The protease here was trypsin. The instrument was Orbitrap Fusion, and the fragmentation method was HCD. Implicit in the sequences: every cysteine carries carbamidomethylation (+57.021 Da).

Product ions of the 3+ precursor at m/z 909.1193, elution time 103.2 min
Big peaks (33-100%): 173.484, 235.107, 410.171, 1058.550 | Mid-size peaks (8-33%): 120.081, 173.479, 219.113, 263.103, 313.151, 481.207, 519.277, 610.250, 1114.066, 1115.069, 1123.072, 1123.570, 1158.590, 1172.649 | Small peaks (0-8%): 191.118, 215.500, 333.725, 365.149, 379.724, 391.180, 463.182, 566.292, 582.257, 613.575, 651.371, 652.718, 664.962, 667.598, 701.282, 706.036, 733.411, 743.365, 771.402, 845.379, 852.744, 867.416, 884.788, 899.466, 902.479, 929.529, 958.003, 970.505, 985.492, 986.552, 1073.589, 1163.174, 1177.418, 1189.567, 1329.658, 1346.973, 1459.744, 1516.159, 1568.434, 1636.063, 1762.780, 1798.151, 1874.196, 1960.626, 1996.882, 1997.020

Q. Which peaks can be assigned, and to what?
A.
m/z 391.180: y3 +DEK
m/z 519.277: y4 +K
m/z 733.411: y6 +TI
m/z 929.529: y8 +PV
m/z 986.552: y9 +G
m/z 1073.589: y10 +S
m/z 1172.649: y11 +V
m/z 902.479: y17²⁺
m/z 1058.550: y20²⁺ +PSQ
m/z 1123.072: y21²⁺ +E
m/z 1158.590: y22²⁺ +A
m/z 263.103: b2 +DF
m/z 410.171: b3 +F
m/z 481.207: b4 +A
m/z 610.250: b5 +E
m/z 958.003: y18-NH3²⁺
m/z 1114.066: y21-H2O²⁺
m/z 235.107: a2
m/z 582.257: a5
m/z 191.118: int(FA-CO)
m/z 219.113: int(FA)
m/z 313.151: int(PSQ)
m/z 120.081: immonium F
m/z 1123.570: y21²⁺ 13C

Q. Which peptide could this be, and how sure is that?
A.
  DFFAEPSQASLTCVVSGPVTIKDEK, probability 99%

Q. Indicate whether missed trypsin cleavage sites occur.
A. The sequence shows 1: after K22.